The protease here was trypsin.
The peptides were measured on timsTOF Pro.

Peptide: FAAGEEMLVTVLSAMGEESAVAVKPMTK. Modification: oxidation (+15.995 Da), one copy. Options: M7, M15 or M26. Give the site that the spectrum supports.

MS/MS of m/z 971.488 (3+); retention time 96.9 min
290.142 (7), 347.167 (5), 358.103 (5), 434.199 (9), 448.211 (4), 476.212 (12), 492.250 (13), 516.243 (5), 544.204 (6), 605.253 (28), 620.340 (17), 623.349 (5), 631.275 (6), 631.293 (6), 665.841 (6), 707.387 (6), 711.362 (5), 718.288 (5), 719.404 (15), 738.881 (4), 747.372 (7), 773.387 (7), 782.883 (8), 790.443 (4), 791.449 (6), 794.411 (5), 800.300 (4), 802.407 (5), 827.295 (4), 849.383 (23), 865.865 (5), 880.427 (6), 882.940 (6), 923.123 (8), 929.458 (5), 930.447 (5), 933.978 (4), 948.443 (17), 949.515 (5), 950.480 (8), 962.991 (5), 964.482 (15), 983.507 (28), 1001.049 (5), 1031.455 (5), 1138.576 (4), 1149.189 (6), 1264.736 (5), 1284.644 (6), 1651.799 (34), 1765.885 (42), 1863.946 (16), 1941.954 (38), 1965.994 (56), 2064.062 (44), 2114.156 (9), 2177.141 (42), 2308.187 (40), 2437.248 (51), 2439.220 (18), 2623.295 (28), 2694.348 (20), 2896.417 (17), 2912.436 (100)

Modified at M26: FAAGEEMLVTVLSAMGEESAVAVKPM[+15.9949]TK. Placement on M26 fits y4 at 492.250, y5 at 620.340 and y6 at 719.404; placement on M15 does not. Placement on M26 fits y16 at 1651.799, y20 at 2064.062 and y21 at 2177.141; placement on M7 does not.

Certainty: 99%
Labelled peaks:
* 492.250 = y4
* 620.340 = y5 +K
* 719.404 = y6 +V
* 790.443 = y7 +A
* 747.372 = y14++
* 782.883 = y15++ +A
* 1651.799 = y16 +S
* 882.940 = y17++ +L
* 1863.946 = y18 +V
* 2064.062 = y20 +VT
* 2177.141 = y21 +L
* 2308.187 = y22 +M
* 2437.248 = y23 +E
* 2623.295 = y25 +GE
* 2694.348 = y26 +A
* 347.167 = b4
* 476.212 = b5 +E
* 605.253 = b6 +E
* 849.383 = b8 +ML
* 948.443 = b9 +V
* 718.288 = b7-H2O
* 930.447 = b9-H2O
* 2912.436 = prec